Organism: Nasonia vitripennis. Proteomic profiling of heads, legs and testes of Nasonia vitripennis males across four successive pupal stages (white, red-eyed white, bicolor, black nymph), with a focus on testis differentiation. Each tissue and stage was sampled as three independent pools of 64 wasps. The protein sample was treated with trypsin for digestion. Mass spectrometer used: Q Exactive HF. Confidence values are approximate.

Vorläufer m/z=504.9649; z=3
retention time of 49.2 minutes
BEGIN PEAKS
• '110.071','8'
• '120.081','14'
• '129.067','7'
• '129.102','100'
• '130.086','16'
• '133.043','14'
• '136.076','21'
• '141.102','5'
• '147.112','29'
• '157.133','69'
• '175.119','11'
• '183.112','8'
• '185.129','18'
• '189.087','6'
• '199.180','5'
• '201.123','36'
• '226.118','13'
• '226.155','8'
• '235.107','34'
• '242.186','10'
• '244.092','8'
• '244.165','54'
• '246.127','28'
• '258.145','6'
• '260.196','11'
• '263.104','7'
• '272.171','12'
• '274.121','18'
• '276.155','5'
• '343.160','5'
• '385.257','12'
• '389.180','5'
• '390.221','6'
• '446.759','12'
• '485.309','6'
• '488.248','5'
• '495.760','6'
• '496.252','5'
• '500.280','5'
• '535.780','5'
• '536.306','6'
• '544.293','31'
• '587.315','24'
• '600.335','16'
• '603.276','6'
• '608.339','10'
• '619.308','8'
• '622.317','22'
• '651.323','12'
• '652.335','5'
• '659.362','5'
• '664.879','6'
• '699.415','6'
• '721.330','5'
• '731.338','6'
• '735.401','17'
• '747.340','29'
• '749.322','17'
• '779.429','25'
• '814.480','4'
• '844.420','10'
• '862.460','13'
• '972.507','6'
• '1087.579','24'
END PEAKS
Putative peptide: ALIKPQYVDQIPK
Reliability: almost certain, 99%
Mods: none; Error: +1.1 ppm; Bond coverage: 10 of 12; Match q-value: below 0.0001; Protein match: ATP-binding cassette sub-family E member 1 (100124231, A0A7M7H9Z0); Residues: 174-186; Taxon: Nasonia vitripennis; Measured neutral mass: 1511.873 Da
Annotated peaks: 147.11 y1; 244.17 y2; 485.31 y4; 600.34 y5; 862.46 y7; 495.76 y8^2; 1087.58 y9; 544.29 y9^2; 608.34 y10^2; 664.88 y11^2; 185.13 b2; 814.48 b7; 129.10 y1-H2O; 130.09 y1-NH3; 226.16 y2-H2O; 972.51 y8-H2O; 535.78 y9-NH3^2; 157.13 a2; 343.16 VDQ internal; 389.18 PQY internal; 488.25 PQYV internal; 603.28 PQYVD internal; 731.34 PQYVDQ internal; 136.08 imm. Y